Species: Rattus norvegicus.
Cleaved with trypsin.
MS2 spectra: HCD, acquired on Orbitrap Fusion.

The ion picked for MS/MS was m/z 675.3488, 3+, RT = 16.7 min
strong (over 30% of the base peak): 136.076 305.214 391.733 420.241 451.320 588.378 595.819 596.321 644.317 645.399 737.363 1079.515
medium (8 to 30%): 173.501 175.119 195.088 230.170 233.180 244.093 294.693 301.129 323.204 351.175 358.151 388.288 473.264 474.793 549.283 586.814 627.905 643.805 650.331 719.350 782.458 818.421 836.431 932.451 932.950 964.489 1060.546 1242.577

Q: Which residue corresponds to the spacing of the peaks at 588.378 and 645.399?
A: The separation is 57.021, consistent with glycine (G) at residue mass 57.021.

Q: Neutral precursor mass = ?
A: 2023.025 Da, i.e. (m/z − 1.00728) × 3.

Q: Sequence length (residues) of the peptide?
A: The peptide is 12 residues long.

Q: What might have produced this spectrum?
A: [+304.2071]-DETSVQDYHGHK[+304.2071] (prob. 99%)

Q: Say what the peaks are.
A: y(1) 451.320; y(2) 588.378; y(2)++ 294.693; y(3) 645.399; y(3)++ 323.204; y(4) 782.458; y(4)++ 391.733; y(5)++ 473.264; y(6) 1060.546; b(1) 420.241; b(2) 549.283; b(3) 650.331; b(4) 737.363; b(5) 836.431; b(6) 964.489; b(7) 1079.515; b(8) 1242.577; b(4)-H2O 719.350; b(5)-H2O 818.421; int(HG) 195.088; int(QD) 244.093; int(YH) 301.129; int(YHG) 358.151; imm. Y 136.076; cleaved tag 305.214

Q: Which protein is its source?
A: Prolyl endopeptidase (Prep, O70196), residues 12 to 23.

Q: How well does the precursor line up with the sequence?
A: That is an error of -0.5 ppm, since the calculated m/z is 675.3491.